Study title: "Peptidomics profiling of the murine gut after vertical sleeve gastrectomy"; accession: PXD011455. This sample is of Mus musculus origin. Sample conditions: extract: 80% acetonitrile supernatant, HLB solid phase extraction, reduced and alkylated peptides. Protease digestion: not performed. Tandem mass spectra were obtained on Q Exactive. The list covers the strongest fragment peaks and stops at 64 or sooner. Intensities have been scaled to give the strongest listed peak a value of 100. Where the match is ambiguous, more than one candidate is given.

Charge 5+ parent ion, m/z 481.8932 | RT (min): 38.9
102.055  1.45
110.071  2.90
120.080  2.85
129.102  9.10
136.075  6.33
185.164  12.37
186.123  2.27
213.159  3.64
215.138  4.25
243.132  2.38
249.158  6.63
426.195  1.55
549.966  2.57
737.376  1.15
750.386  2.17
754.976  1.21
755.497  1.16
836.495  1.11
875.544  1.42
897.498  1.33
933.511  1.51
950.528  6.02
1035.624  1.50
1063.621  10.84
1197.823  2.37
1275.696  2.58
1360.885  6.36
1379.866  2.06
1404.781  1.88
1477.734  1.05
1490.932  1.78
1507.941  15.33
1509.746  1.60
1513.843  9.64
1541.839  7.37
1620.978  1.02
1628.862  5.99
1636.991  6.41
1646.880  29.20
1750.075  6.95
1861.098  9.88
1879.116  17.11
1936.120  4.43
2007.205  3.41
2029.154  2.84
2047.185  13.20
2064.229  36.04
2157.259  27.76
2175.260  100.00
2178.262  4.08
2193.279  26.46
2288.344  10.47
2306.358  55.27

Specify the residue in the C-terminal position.
K = lysine.

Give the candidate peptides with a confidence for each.
VLEGKELEFYLRKIKARKGK (confidence 0.99)

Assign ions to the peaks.
2175.260  y18-H2O
2306.358  y19
2064.229  y17
2193.279  y18
1879.116  y15
1507.941  y12
2047.185  y17-NH3
185.164  a2
2288.344  y19-H2O
1861.098  y15-H2O
129.102  y1-H2O
1750.075  y14
1636.991  y13
1360.885  y11
136.075  immonium Y
215.138  int(LE-CO)
213.159  b2
2007.205  y16
120.080  immonium F
243.132  int(LE)
1197.823  y10
186.123  y2-H2O
1490.932  y12-NH3
102.055  immonium E
875.544  y14++

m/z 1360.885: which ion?
The peak at m/z 1360.885 is assigned to y11, which represents the last 11 residues (YLRKIKARKGK), charge 1+.